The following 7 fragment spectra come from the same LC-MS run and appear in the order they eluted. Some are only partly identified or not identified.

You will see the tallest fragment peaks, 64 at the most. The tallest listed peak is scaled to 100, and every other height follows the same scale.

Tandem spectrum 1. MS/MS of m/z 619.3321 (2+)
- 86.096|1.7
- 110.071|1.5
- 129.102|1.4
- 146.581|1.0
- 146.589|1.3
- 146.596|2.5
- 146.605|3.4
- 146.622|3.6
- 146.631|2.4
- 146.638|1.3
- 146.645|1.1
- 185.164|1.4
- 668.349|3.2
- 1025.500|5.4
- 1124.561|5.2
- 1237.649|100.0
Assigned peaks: [(668.349, "y5"), (1025.500, "y8"), (185.164, "a2"), (1237.649, "prec"), (86.096, "imm(L/I)"), (110.071, "imm(H)")]
Sequence: VLDEIHERNL - toss-up, 60%
Observed mass: 1236.650 Da

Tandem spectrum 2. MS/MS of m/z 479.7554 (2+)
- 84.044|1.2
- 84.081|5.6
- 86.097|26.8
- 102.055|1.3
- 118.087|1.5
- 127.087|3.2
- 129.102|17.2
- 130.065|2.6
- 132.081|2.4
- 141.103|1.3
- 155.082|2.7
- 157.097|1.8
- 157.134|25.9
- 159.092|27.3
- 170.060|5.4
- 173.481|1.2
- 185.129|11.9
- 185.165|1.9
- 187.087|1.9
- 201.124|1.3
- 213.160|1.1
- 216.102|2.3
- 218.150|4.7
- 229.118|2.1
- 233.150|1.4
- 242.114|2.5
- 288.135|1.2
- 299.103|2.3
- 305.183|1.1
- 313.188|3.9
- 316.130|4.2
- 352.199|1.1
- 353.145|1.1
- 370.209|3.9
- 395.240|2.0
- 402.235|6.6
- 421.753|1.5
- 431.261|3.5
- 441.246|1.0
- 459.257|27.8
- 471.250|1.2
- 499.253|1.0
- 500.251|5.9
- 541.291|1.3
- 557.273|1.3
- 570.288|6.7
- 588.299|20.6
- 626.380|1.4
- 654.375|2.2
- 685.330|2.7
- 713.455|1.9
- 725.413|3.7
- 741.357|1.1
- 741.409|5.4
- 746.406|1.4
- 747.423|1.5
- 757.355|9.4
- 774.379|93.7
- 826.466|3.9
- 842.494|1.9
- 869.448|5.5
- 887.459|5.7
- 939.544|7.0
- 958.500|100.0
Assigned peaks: [(218.150, "y2"), (305.183, "y3"), (402.235, "y4"), (459.257, "y5"), (588.299, "y6"), (774.379, "y7"), (887.459, "y8"), (185.129, "b2"), (500.251, "b4"), (557.273, "b5"), (741.357, "b7"), (869.448, "b8"), (201.124, "y2-NH3"), (441.246, "y5-H2O"), (570.288, "y6-H2O"), (757.355, "y7-NH3"), (157.134, "a2"), (958.500, "prec"), (127.087, "internal GP-CO"), (155.082, "internal GP"), (242.114, "internal GPS"), (288.135, "internal WE-CO"), (313.188, "internal PSK"), (316.130, "internal WE"), (370.209, "internal GPSK"), (84.044, "imm(E-H2O)"), (84.081, "imm(K-NH3)"), (86.097, "imm(L/I)"), (102.055, "imm(E)"), (159.092, "imm(W)")]
Sequence: ALWEGPSKA - near certain, 99%
Chemical formula: C44H67N11O13
Bonds covered: 8 of 8
Protein match: FERM, ARHGEF and pleckstrin domain-containing protein 2 (FARP2, O94887)
Observed mass: 957.496 Da

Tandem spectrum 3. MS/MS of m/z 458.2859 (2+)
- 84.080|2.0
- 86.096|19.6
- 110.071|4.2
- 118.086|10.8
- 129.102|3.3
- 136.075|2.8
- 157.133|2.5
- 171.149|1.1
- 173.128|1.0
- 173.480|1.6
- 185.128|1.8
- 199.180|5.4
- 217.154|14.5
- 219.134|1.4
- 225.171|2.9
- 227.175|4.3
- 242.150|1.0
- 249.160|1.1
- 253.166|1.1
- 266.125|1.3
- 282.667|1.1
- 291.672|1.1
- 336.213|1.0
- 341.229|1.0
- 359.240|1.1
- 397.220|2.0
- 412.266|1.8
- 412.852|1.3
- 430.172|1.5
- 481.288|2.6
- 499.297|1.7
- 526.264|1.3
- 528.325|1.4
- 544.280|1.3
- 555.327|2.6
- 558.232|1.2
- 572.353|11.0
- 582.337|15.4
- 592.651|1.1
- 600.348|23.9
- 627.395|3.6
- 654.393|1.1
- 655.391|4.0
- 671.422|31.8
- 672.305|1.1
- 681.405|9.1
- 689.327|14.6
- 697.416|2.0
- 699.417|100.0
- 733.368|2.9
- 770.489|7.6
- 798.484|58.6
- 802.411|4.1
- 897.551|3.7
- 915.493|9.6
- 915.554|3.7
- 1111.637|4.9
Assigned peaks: [(118.086, "y1"), (217.154, "y2"), (341.229, "b3"), (412.266, "b4"), (499.297, "b5"), (600.348, "b6"), (699.417, "b7"), (798.484, "b8"), (253.166, "b2-NH3"), (481.288, "b5-H2O"), (582.337, "b6-H2O"), (291.672, "b6-H2O++"), (681.405, "b7-H2O"), (572.353, "a6"), (671.422, "a7"), (770.489, "a8"), (157.133, "internal LA-CO"), (185.128, "internal LA"), (86.096, "imm(L/I)")]
Sequence: RLAASTVVV - near certain, 99%
Chemical formula: C40H74N12O12
Bonds covered: 6 of 8
Protein match: Endonuclease 8-like 3 (NEIL3, Q8TAT5)
Observed mass: 914.557 Da

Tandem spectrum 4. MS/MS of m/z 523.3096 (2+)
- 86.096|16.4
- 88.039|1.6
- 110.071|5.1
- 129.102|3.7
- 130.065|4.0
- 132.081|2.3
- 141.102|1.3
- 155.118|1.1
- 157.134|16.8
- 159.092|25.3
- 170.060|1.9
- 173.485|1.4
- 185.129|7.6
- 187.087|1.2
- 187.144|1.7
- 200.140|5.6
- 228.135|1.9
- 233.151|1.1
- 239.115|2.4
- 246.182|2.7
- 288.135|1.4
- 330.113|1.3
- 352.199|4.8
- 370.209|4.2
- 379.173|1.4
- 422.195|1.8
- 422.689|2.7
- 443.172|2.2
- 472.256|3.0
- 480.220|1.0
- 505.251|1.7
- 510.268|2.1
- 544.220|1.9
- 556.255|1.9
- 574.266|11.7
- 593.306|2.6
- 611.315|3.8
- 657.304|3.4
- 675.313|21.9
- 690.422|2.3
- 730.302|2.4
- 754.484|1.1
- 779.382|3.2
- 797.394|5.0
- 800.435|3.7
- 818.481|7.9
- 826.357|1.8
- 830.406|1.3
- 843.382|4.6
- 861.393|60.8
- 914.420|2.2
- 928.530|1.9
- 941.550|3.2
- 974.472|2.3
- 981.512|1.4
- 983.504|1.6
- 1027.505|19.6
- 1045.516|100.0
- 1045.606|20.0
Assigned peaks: [(246.182, "y2"), (690.422, "y6"), (818.481, "y7"), (228.135, "b2"), (574.266, "b5"), (800.435, "b7"), (928.530, "b8"), (754.484, "y7-CH4SO"), (510.268, "b5-CH4SO"), (556.255, "b5-H2O"), (200.140, "a2"), (1045.606, "prec"), (86.096, "imm(L/I)")]
Sequence: NIQAM[Oxidation]IIKV - very likely, 90%
Chemical formula: C46H84N12O13S
Bonds covered: 5 of 8
Protein match: Diphthine--ammonia ligase (DPH6, Q7L8W6)
Observed mass: 1044.605 Da
Probable second peptide in the scan: ALWTGM[Oxidation]HTI (2+), giving b2 185.129, y2 233.151, y3 370.209, b4 472.256, y6 675.313, y7 861.393, b8 914.420, y8 974.472

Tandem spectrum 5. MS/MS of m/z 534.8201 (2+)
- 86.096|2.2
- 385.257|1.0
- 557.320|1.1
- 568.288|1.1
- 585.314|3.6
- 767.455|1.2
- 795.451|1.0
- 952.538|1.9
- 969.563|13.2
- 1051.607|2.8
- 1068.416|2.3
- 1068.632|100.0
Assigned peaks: [(585.314, "b4"), (795.451, "b6"), (568.288, "b4-NH3"), (557.320, "a4"), (767.455, "a6"), (1068.632, "prec"), (86.096, "imm(L/I)")]
Sequence: RLWEPLRV - very likely, 90%
Chemical formula: C50H81N15O11
Bonds covered: 2 of 7
Protein match: Mas-related G-protein coupled receptor member F (MRGPRF, Q96AM1)
Observed mass: 1067.626 Da

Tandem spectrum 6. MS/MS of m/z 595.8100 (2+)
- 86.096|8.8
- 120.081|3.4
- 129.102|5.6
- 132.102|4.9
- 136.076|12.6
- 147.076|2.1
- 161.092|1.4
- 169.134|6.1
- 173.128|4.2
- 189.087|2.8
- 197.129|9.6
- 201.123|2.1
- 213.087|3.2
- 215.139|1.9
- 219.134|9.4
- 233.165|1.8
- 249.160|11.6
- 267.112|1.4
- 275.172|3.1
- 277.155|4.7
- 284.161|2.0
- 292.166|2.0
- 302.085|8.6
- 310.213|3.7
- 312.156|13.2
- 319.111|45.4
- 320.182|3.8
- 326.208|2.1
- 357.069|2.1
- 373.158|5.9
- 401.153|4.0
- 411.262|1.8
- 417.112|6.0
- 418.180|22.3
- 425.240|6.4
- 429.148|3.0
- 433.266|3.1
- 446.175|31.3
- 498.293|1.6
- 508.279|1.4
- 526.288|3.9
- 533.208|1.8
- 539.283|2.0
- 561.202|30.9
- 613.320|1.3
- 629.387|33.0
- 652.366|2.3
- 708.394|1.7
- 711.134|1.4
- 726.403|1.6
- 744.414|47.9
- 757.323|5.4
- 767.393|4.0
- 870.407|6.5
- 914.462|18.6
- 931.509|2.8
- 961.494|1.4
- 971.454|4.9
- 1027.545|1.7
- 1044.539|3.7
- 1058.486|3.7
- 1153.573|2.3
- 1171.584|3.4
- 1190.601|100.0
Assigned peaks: [(147.076, "y1"), (275.172, "y2"), (539.283, "y4"), (652.366, "y5"), (767.393, "y6"), (914.462, "y7"), (1027.545, "y8"), (277.155, "b2"), (1044.539, "b8"), (249.160, "a2"), (1190.601, "prec"), (86.096, "imm(L/I)"), (120.081, "imm(F)"), (136.076, "imm(Y)")]
Sequence: YLFDLTYKQ - very likely, 90%
Chemical formula: C58H83N11O16
Bonds covered: 7 of 8
Protein match: WD and tetratricopeptide repeats protein 1 (WDTC1, Q8N5D0)
Observed mass: 1189.605 Da

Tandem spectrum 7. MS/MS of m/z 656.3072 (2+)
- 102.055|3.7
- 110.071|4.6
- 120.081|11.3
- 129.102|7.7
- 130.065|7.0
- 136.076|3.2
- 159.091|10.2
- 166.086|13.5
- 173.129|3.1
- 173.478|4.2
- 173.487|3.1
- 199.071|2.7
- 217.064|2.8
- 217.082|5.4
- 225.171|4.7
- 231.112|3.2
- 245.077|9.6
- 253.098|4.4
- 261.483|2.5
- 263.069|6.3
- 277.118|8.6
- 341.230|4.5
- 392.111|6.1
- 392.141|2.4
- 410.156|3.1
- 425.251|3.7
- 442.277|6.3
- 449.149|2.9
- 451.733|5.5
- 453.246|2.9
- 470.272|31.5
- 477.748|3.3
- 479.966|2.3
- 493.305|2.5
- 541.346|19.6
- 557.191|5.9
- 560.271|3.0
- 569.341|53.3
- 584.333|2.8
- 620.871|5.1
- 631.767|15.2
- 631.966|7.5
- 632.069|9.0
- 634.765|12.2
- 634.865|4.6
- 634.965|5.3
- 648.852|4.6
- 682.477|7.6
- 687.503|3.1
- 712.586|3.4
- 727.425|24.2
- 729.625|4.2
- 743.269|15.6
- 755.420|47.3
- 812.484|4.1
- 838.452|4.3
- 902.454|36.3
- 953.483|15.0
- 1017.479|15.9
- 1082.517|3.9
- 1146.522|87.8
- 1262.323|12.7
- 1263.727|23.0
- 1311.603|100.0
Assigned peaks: [(166.086, "y1"), (410.156, "y3"), (557.191, "y4"), (743.269, "y5"), (341.230, "b3"), (470.272, "b4"), (569.341, "b5"), (755.420, "b6"), (902.454, "b7"), (451.733, "b7++"), (1017.479, "b8"), (1146.522, "b9"), (277.118, "y2-H2O"), (392.141, "y3-H2O"), (453.246, "b4-NH3"), (838.452, "b7-CH4SO"), (953.483, "b8-CH4SO"), (442.277, "a4"), (541.346, "a5"), (727.425, "a6"), (1311.603, "prec"), (217.082, "internal DE-CO"), (245.077, "internal DE"), (263.069, "internal M[Oxidation]D"), (392.111, "internal M[Oxidation]DE"), (449.149, "internal WM[Oxidation]D"), (102.055, "imm(E)"), (120.081, "imm(F)"), (159.091, "imm(W)")]
Sequence: RLAEVWM[Oxidation]DEF - near certain, 99%
Chemical formula: C59H86N14O18S
Bonds covered: 7 of 9
Observed mass: 1310.600 Da

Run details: The sample material stems from Homo sapiens. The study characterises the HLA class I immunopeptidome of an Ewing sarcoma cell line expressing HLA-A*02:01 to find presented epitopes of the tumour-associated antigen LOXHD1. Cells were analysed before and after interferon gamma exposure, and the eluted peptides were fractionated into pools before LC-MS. The sample: run type: fraction series; strain: SK-N-MC expressing HLA-A*02:01; material: cells; health: Ewing sarcoma; treatment: untreated; extract: HLA class I peptides (bb7.2 immunoprecipitation); fraction: 7. Protease digestion: not performed. MS used: Orbitrap Fusion.